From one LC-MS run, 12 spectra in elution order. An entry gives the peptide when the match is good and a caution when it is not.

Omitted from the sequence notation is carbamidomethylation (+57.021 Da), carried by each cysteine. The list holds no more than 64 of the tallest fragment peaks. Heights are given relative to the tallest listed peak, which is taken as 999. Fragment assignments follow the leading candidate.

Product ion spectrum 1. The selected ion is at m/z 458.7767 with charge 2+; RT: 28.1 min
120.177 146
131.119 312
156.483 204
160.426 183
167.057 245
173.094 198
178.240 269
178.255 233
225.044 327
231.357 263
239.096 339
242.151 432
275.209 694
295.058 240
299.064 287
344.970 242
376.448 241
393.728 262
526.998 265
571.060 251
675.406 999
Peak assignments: y(2) (275.21) | y(6) (675.41) | b(2) (242.15) | y(7)-NH3^2 (393.73)
Sequence: IQTAIDKK - 70%

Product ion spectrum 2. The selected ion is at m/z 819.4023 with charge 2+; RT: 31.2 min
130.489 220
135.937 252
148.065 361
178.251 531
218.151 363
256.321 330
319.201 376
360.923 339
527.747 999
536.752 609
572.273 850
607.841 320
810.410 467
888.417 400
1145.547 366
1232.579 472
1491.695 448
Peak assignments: y(2) (218.15) | y(3) (319.20) | b(8) (888.42) | b(12) (1232.58) | b(15) (1491.70) | b(10)-H2O^2 (536.75) | b(11)-H2O^2 (572.27) | parent-H2O^2 (810.41)
Sequence: RVTASEEDTTAASTAK - 90%

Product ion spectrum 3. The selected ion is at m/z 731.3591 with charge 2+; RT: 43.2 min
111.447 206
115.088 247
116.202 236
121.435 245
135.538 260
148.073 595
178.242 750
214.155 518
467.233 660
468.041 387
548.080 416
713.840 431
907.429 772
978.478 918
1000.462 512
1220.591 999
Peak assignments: y(8) (907.43) | y(9) (978.48) | y(11) (1220.59) | b(4)-NH3 (467.23) | a(2) (214.16)
Sequence: QLNQACGTSQLNK - 90%

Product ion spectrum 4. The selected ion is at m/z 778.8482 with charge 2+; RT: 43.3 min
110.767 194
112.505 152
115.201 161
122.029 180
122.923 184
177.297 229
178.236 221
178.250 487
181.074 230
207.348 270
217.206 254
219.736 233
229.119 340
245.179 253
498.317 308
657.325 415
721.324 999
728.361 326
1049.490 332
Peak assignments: y(7) (721.32) | b(2) (229.12) | y(7)-CH4SO (657.33) | y(8)-CH4SO (728.36) | y(11)-CH4SO (1049.49)
Sequence: VENTGTYAPDGM(+15.99)TGK - 60%

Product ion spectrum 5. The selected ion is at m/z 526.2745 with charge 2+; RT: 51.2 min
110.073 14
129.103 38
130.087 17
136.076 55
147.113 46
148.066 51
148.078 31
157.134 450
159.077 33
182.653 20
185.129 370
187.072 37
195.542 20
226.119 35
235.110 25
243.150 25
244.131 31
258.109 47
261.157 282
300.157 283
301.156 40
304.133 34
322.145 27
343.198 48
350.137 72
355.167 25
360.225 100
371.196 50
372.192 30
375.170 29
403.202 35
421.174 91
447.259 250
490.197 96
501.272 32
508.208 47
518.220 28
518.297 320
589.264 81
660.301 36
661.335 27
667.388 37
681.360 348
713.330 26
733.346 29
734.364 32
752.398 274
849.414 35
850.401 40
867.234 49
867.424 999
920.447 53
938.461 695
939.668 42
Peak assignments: y(1) (147.11) | y(2) (261.16) | y(3) (360.23) | y(4) (447.26) | y(5) (518.30) | y(6) (681.36) | y(7) (752.40) | y(8) (867.42) | y(9) (938.46) | b(2) (185.13) | b(3) (300.16) | b(4) (371.20) | y(1)-H2O (129.10) | y(1)-NH3 (130.09) | y(2)-NH3 (244.13) | y(3)-NH3 (343.20) | y(5)-NH3 (501.27) | y(8)-H2O (849.41) | y(8)-NH3 (850.40) | y(9)-H2O (920.45) | a(2) (157.13) | int AS (159.08) | int AD (187.07) | int AY (235.11) | int ADA (258.11) | int DAY (350.14) | int ASVN (372.19) | int ADAY (421.17) | imm Y (136.08)
Sequence: IADAYASVNK - 99%

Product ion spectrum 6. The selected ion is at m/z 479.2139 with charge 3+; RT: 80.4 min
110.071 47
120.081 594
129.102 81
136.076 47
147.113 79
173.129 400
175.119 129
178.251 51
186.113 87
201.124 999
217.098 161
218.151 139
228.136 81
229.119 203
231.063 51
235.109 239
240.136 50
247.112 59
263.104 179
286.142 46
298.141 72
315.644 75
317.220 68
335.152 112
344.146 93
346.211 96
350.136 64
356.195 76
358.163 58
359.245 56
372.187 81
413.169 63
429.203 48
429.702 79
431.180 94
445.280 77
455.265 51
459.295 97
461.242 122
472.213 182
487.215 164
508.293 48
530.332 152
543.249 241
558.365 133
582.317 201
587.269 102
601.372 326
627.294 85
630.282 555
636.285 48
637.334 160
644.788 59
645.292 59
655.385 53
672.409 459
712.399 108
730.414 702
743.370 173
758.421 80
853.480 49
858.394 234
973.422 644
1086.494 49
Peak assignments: y(1) (175.12) | y(2) (335.15) | y(3) (472.21) | y(4) (543.25) | y(5) (630.28) | y(5)^2 (315.64) | y(6) (743.37) | y(6)^2 (372.19) | y(7) (858.39) | y(7)^2 (429.70) | y(8) (973.42) | y(8)^2 (487.22) | y(10)^2 (587.27) | y(11)^2 (644.79) | b(2) (263.10) | b(3) (350.14) | a(2) (235.11) | int IDD (344.15) | int DSID (431.18) | imm H (110.07) | imm F (120.08) | y(11)^2 isotope (645.29)
Sequence: FDSIDDLSAHCR - 99%
Apparently also in the isolation window: DIEAALQAK (2+), giving y(1) (147.11) | y(2) (218.15) | b(2) (229.12) | y(3) (346.21) | b(3) (358.16) | b(4) (429.20) | y(4) (459.30) | y(5) (530.33) | y(6) (601.37) | y(7) (730.41)

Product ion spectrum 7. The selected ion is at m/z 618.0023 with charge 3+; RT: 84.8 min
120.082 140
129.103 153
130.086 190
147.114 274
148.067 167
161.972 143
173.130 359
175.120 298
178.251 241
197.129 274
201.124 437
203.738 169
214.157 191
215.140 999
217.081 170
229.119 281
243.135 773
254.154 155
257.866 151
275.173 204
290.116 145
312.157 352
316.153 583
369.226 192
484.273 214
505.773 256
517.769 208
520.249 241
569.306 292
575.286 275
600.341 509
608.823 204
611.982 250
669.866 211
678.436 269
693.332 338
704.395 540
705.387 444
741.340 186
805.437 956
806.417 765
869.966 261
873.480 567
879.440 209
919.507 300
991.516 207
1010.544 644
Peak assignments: y(1) (147.11) | y(2) (275.17) | y(9) (873.48) | y(10) (1010.54) | y(10)^2 (505.77) | y(14)^2 (669.87) | y(15)^2 (705.39) | y(17)^2 (805.44) | y(18)^2 (869.97) | b(2) (243.14) | y(1)-H2O (129.10) | y(1)-NH3 (130.09) | b(3)-H2O (312.16) | a(2) (215.14)
Sequence: LESLASAAVHGGAVSQVQK - 90%

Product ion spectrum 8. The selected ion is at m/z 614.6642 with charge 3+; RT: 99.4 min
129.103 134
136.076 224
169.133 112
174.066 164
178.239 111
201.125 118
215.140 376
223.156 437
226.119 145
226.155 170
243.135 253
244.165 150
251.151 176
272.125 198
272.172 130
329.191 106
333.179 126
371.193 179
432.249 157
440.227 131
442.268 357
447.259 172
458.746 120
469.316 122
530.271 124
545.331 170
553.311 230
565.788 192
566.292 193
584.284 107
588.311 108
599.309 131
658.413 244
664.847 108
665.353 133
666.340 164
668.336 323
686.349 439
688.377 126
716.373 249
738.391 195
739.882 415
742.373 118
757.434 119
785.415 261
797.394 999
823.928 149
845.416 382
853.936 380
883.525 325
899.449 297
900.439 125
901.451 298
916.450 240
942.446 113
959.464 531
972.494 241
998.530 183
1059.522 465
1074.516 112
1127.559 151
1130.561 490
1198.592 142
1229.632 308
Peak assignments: y(3) (333.18) | y(4) (432.25) | y(5) (545.33) | y(6) (658.41) | y(8) (883.53) | y(8)^2 (442.27) | b(4) (440.23) | b(5) (553.31) | b(6) (716.37) | b(7) (845.42) | b(8) (959.46) | y(1)-H2O (129.10) | b(8)-NH3 (942.45) | b(10)-NH3^2 (584.28) | a(6) (688.38) | imm Y (136.08)
Sequence: RPGEIYENPQLIVGEK - 99%
Apparently also in the isolation window: IEGDVVVASAYSHELPR (3+), giving b(2) (243.14) | y(2) (272.17) | y(6) (738.39) | y(7) (901.45) | y(8) (972.49) | y(9) (1059.52) | y(10) (1130.56) | y(11) (1229.63)

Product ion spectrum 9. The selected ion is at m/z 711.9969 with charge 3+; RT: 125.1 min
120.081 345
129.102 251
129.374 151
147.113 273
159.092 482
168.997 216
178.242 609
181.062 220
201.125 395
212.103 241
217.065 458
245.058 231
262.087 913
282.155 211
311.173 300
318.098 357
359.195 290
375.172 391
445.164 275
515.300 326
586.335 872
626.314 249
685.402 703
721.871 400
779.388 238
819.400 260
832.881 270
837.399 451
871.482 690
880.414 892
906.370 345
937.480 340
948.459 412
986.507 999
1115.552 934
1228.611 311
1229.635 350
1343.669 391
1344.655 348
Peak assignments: y(1) (147.11) | y(3) (359.20) | y(4) (515.30) | y(5) (586.34) | y(6) (685.40) | y(7) (871.48) | y(8) (986.51) | y(9) (1115.55) | y(11) (1343.67) | y(12)^2 (721.87) | y(13)^2 (779.39) | y(15)^2 (880.41) | b(2) (262.09) | b(3) (375.17) | y(1)-H2O (129.10) | b(2)-NH3 (245.06) | b(3)-CH4SO (311.17) | int LS (201.13) | imm W (159.09)
Sequence: M(+15.99)NLSDDVDLEDWVARPDK - 99%

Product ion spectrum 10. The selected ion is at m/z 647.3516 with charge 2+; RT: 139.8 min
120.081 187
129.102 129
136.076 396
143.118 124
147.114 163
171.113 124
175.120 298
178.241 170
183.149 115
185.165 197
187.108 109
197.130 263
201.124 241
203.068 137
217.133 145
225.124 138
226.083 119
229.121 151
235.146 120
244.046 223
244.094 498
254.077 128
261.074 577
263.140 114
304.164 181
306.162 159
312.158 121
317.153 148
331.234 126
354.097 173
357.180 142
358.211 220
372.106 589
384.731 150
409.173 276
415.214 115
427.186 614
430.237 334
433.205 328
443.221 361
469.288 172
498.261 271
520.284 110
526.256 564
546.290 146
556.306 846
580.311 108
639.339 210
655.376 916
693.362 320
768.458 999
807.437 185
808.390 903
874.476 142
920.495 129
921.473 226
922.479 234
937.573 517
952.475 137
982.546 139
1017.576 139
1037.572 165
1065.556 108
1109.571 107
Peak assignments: y(1) (175.12) | y(2) (306.16) | y(3) (443.22) | y(4) (556.31) | y(5) (655.38) | y(6) (768.46) | y(6)^2 (384.73) | y(8) (982.55) | b(2) (225.12) | b(3) (312.16) | b(4) (427.19) | b(5) (526.26) | b(6) (639.34) | b(4)-H2O (409.17) | a(2) (197.13) | a(5) (498.26)
Sequence: (-17.03)-QLSDVLVLHMR - 99%

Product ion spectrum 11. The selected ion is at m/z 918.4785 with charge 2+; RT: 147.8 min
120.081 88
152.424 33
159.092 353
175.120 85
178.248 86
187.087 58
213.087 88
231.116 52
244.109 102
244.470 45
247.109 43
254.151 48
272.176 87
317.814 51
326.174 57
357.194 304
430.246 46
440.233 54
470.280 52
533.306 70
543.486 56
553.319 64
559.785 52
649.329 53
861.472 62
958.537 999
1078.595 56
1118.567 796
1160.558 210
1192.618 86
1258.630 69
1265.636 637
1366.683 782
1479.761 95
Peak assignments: y(1) (175.12) | y(5) (533.31) | y(9) (958.54) | y(10) (1118.57) | y(10)^2 (559.79) | y(11) (1265.64) | y(12) (1366.68) | y(13) (1479.76) | b(3) (357.19) | b(4) (470.28) | b(5)-H2O (553.32) | int GW (244.11) | imm F (120.08) | imm W (159.09)
Sequence: LGWLTFCPTNLGTTVR - 99%

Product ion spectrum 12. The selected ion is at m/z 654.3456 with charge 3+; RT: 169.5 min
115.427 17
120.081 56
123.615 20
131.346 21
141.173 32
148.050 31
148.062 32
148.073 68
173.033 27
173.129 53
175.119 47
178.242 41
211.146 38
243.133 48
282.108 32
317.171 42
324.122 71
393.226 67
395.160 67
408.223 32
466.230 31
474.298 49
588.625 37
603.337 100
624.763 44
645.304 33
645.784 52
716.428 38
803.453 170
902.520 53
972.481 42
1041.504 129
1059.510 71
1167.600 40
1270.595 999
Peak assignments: y(4) (474.30) | y(5) (603.34) | y(6) (716.43) | y(7) (803.45) | y(8) (902.52) | b(3) (324.12) | b(4) (395.16) | b(9) (972.48) | b(10) (1059.51) | y(7)-H2O^2 (393.23) | b(10)-H2O (1041.50)
Sequence: (-17.03)-QDPAVLHDLSVSLEDVLK - 90%

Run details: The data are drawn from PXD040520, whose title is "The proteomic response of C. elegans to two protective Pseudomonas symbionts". Organism(s): Caenorhabditis elegans. Sample conditions: material: whole body; genotype: wild type; treatment: Pseudomonas lurida MYb11; time: 12 h post L4 (young adult); medium: peptone-free medium plates. Proteins were subjected to digestion with trypsin. Instrument: Orbitrap Fusion Lumos, HCD.